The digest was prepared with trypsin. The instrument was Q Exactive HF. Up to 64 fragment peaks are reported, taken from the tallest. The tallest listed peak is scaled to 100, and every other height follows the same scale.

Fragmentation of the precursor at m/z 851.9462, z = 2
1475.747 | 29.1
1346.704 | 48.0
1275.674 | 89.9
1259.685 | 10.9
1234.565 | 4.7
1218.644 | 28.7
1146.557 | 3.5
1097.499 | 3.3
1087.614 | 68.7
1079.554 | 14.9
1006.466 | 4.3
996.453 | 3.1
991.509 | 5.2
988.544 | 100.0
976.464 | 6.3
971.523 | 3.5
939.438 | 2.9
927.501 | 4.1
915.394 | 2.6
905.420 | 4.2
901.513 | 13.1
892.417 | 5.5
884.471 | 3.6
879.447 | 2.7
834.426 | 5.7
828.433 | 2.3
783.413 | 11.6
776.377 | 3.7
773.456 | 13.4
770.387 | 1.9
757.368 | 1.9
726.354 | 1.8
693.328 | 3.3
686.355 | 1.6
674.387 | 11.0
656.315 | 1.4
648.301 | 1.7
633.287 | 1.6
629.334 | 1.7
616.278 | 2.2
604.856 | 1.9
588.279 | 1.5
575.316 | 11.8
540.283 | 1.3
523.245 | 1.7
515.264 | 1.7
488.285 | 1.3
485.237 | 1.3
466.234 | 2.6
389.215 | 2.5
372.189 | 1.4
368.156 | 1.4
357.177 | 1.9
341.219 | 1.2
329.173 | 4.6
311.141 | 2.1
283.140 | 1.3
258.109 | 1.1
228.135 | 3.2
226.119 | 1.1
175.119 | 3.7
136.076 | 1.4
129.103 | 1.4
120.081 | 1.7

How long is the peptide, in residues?
The peptide is 17 residues long.

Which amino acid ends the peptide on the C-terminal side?
Arginine, i.e. R.

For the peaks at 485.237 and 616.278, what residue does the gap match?
Observed difference: 131.041. Matching residue: methionine (M). Residue mass: 131.040.

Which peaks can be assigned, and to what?
y1 175.12, b3 228.14, int EAG 258.11, b4 357.18, y3-NH3 372.19, y3 389.22, b6 485.24, y4 488.29, y5 575.32, a7 588.28, b7 616.28, y12-H2O++ 629.33, y6 674.39, y7 773.46, y8 901.51, y9-NH3 971.52, y9 988.54, y10 1087.61, y11 1218.64, y12 1275.67, y13 1346.70, y14 1475.75

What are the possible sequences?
{"GAVEAGMVSQVVSVVDR": "99%"}